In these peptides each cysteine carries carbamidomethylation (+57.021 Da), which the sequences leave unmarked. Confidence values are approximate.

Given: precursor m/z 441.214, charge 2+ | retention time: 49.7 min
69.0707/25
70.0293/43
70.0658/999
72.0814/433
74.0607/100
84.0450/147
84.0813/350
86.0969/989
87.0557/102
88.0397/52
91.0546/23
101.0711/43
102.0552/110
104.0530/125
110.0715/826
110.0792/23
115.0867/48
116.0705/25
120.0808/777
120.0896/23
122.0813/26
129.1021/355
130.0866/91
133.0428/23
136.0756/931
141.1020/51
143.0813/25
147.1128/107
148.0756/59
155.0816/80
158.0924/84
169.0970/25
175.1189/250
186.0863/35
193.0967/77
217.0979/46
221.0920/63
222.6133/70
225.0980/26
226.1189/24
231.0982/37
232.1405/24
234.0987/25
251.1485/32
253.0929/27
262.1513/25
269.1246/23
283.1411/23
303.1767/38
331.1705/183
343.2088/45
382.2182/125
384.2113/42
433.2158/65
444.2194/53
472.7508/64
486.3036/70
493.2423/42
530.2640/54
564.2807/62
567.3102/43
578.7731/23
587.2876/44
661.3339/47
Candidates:
  YGPANMTK | 99%
Molecular formula: C38H60N10O12S
Bond coverage: 4 of 7
Fragment ions: 147.11 -> y1 | 493.24 -> y4 | 564.28 -> y5 | 661.33 -> y6 | 331.17 -> y6++ | 221.09 -> b2 | 129.10 -> y1-H2O | 130.09 -> y1-NH3 | 193.10 -> a2 | 226.12 -> int GPA | 283.14 -> int PAN | 70.07 -> imm. P | 74.06 -> imm. T | 84.08 -> imm. K-NH3 | 87.06 -> imm. N | 104.05 -> imm. M | 136.08 -> imm. Y

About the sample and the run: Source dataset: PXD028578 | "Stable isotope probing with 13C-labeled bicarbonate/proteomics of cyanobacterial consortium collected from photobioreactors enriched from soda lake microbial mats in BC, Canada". Experimental condition: organism: cyanobacterial consortium (Candidatus Phormidium alkaliphilum with heterotrophic bacteria); material: cell pellet; treatment: 13C-bicarbonate (2% 13C); setting: stirred photobioreactor, 16:8 h light:dark. Enzymatic digestion was performed using trypsin. Precursors were fragmented using HCD; instrument: Q Exactive.